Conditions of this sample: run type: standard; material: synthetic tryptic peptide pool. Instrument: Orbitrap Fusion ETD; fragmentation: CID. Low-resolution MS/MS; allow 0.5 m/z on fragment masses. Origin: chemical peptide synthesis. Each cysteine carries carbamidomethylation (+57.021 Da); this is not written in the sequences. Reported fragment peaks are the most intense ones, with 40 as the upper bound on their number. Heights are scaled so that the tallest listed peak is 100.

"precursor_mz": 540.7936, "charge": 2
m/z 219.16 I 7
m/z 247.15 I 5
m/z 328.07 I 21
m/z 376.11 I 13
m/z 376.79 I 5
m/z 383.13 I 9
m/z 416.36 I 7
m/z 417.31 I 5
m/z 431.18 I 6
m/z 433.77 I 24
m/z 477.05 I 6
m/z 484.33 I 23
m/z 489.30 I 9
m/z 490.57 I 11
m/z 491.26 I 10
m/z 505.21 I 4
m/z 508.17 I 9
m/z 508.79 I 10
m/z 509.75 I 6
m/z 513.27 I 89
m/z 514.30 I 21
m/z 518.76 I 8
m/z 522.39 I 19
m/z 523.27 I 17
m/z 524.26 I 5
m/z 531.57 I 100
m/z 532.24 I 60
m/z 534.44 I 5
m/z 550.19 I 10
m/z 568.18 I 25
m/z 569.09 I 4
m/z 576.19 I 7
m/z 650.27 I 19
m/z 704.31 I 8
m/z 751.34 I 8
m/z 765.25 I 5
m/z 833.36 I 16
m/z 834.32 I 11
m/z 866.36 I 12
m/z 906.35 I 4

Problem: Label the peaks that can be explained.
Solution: 376.11 [y6++], 416.36 [y3], 431.18 [b4], 433.77 [y7++], 484.33 [y8++], 513.27 [y4], 514.30 [y4 isotope], 531.57 [precursor-H2O++], 550.19 [b5-H2O], 568.18 [b5], 569.09 [b5 isotope], 650.27 [y5], 751.34 [y6], 866.36 [y7], 906.35 [b8]

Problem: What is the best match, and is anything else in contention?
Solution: LTDTHPIQR
ID confidence: 0.99

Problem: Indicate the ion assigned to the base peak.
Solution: The ion precursor-H2O++ gives the peak at m/z 531.57; it corresponds to the whole peptide after loss of water.